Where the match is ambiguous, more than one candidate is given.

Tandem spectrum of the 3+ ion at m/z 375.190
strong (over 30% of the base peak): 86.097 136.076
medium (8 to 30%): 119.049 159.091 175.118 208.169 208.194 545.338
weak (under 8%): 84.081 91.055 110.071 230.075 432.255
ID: YDNWLKER (prob. 90%)
PTMs: none
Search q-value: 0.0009
Measured neutral mass: 1122.548 Da
Fragment matches: 175.118 = y_1, 432.255 = y_3, 545.338 = y_4, 230.075 = int(DN), 84.081 = K-NH3 immonium, 86.097 = L/I immonium, 136.076 = Y immonium, 159.091 = W immonium

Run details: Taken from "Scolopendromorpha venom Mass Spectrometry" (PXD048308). The sample: organism: Hemiscolopendra marginata; material: whole venom; extract: tryptic digest with spiked E. coli protein standards. The sample was digested using trypsin. Mass spectrometer used: Q Exactive HF.